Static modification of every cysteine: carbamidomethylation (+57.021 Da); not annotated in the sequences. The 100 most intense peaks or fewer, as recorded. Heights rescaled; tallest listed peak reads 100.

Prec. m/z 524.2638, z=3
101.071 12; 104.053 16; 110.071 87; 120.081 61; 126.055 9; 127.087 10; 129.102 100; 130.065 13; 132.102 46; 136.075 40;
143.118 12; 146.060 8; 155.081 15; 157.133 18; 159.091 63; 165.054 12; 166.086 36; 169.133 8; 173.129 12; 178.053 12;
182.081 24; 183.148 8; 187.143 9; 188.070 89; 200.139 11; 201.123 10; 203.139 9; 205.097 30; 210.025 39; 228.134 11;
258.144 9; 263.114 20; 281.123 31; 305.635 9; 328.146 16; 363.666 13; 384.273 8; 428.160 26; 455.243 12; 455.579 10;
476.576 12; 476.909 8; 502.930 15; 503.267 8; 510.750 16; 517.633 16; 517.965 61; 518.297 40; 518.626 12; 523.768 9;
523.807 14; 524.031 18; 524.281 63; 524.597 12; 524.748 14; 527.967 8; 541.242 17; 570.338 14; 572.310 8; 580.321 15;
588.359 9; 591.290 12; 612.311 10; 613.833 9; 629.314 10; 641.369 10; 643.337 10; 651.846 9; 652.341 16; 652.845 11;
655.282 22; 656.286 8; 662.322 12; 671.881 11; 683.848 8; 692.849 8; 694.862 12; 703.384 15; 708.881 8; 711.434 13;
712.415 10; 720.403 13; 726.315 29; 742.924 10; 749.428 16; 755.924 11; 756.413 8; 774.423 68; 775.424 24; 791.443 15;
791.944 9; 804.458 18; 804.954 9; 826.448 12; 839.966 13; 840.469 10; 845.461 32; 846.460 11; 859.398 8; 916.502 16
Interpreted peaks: 104.053 [imm M] | 110.071 [imm H] | 159.091 [imm W] | 205.097 [y1] | 263.114 [b2-H2O] | 281.123 [b2] | 328.146 [b5(2+)] | 363.666 [b6(2+)] | 384.273 [internal RVK] | 428.160 [b3] | 476.576 [y12(3+)] | 476.909 [y12(3+) M+1] | 502.930 [precursor-CH4SO(3+)] | 503.267 [precursor-CH4SO(3+) M+1] | 541.242 [b4] | 572.310 [y10(2+)] | 588.359 [y4] | 591.290 [b5-CH4SO] | 655.282 [b5] | 656.286 [b5 M+1] | 662.322 [b6-CH4SO] | 683.848 [b12(2+)] | 703.384 [y5] | 726.315 [b6] | 756.413 [y6-H2O] | 774.423 [y6] | 775.424 [y6 M+1] | 845.461 [y7] | 846.460 [y7 M+1] | 916.502 [y8]
ID: [+42.0106]-THM[+15.9949]LNAAADRVKW
Estimated confidence: 99%
Formula: C68H107N21O20S; Theoretical neutral mass: 1569.7722 Da; Mass error: -1.7 ppm; Bonds covered: 10 of 12; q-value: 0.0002; Organism: Homo sapiens; Observed mass: 1569.770 Da

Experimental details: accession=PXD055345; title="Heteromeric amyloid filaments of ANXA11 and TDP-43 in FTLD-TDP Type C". Source organism: Homo sapiens. Conditions of this sample: material: prefrontal cortex, sarkosyl-insoluble filament extract; clinical group: FTLD-TDP type C; extract: sarkosyl-insoluble, chymotrypsin digest; fraction: 4. Protease used: chymotrypsin. Acquisition details: instrument Q Exactive Plus, fragmentation HCD.